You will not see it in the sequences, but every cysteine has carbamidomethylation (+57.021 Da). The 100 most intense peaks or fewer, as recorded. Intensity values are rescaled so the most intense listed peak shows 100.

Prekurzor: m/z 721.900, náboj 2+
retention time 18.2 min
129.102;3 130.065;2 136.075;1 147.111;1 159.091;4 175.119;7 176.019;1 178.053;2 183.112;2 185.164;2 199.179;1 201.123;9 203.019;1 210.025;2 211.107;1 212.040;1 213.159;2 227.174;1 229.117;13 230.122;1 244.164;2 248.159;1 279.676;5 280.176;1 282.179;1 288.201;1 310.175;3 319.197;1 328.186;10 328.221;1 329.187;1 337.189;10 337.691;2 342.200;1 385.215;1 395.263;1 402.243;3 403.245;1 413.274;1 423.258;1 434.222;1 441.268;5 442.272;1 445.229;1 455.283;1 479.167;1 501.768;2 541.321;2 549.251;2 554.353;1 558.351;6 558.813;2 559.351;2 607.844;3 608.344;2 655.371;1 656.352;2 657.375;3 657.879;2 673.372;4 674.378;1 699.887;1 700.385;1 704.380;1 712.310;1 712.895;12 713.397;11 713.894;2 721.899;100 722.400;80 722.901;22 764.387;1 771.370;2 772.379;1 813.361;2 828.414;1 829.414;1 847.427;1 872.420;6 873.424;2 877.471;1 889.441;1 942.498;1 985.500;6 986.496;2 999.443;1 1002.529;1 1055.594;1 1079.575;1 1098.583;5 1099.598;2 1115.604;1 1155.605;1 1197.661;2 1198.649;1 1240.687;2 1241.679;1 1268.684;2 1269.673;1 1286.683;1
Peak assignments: 175.119 (y1), 288.201 (y2), 402.243 (y3), 558.351 (y4), 673.372 (y5), 889.441 (y7), 445.229 (y7²⁺), 1002.529 (y8), 501.768 (y8²⁺), 1115.604 (y9), 607.844 (y10²⁺), 657.375 (y11²⁺), 229.117 (b2), 328.186 (b3), 441.268 (b4), 554.353 (b5), 1155.605 (b10), 1268.684 (b11), 385.215 (y3-NH3), 541.321 (y4-NH3), 656.352 (y5-NH3), 771.370 (y6-NH3), 872.420 (y7-NH3), 985.500 (y8-NH3), 1098.583 (y9-NH3), 1197.661 (y10-NH3), 211.107 (b2-H2O), 310.175 (b3-H2O), 423.258 (b4-H2O), 201.123 (a2), 413.274 (a4), 1240.687 (a11), 712.895 (parent-H2O²⁺), 721.899 (parent²⁺), 185.164 (internal VL-CO), 199.179 (internal LL-CO), 213.159 (internal VL), 227.174 (internal LL), 328.221 (internal LLT), 230.122 (b2 M+1), 329.187 (b3 M+1), 403.245 (y3 M+1), 442.272 (b4 M+1), 559.351 (y4 M+1), 608.344 (y10²⁺ M+1), 657.879 (y11²⁺ M+1), 674.378 (y5 M+1), 713.397 (parent-H2O²⁺ M+1), 713.894 (parent-H2O²⁺ M+2), 722.400 (parent²⁺ M+1), 722.901 (parent²⁺ M+2), 772.379 (y6-NH3 M+1), 873.424 (y7-NH3 M+1), 986.496 (y8-NH3 M+1)
Top candidate: EVVLLTDDRNLR - 99%
PTMs: none
Molecular formula: C61H107N19O21
Intensity explained: 84%
Protein match: Telomerase-binding protein EST1A (Smg6, P61406)
Species: Mus musculus
Neutral mass: 1441.785 Da
Residues whose order the peaks leave open: T6-D7
Likely also present: QYANDNGVDGEWTYDDATK, charge 3, m/z 721.30; its peaks: 147.111 (y1), 248.159 (y2), 319.197 (y3), 434.222 (y4), 549.251 (y5), 712.310 (y6), 813.361 (y7), 999.443 (y8)

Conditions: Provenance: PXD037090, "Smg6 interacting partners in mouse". Material from Mus musculus was analysed. Proteolysis: trypsin. Measured on LTQ Orbitrap Elite (HCD).